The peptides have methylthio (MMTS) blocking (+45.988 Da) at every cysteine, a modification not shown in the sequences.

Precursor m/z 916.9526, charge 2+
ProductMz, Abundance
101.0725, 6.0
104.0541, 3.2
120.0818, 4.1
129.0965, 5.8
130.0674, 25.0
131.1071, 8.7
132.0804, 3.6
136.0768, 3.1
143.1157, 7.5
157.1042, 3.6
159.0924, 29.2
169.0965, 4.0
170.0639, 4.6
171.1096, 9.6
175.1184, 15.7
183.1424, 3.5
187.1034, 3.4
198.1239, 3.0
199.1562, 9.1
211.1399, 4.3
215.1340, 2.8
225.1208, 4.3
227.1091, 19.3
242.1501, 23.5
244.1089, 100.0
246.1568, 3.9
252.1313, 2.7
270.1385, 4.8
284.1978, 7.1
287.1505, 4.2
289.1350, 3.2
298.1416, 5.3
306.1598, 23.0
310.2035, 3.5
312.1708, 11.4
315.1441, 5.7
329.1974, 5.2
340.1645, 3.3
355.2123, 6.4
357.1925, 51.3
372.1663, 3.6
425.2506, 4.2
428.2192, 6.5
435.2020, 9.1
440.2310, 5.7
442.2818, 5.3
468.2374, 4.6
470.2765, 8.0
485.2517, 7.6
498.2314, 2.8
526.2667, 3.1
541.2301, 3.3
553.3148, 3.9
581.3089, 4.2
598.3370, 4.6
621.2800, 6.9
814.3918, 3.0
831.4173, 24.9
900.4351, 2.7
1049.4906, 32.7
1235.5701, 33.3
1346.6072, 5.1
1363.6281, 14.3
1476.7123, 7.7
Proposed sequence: WGILQWMSPLWEMR (prob. 50%); WGILQWMSPIWEMR (prob. 50%)
I/L variants: identical fragment masses.
Peak annotations, assuming the first: 244.11 b2, 357.19 b3, 1235.57 y9, 1049.49 y8, 159.09 immonium W, 831.42 y6, 242.15 int(LQ), 306.16 y2, 175.12 y1, 1363.63 y10, 435.20 y3, 470.28 b4, 1476.71 y11, 284.20 int(GIL), 621.28 y4, 315.14 int(QW), 442.28 a4, 329.20 a3, 1346.61 y10-NH3, 598.34 b5, 581.31 b5-NH3, 287.15 int(QW-CO), 289.14 y2-NH3, 104.05 immonium M, 526.27 int(PLWE), 814.39 y6-NH3, 900.44 y7-H2O

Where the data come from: Sample from Solanum tuberosum. Lyophilized tuber tissue solubilized in ammonium bicarbonate/SDS, acetone precipitated, Lys-C and trypsin digested; nanoACQUITY BEH C18 nano-LC (5-35% acetonitrile, 180 min) coupled to Q Exactive, data-dependent MS/MS. Conditions of this sample: material: tuber tissue. The protease used was trypsin. The instrument used was Q Exactive.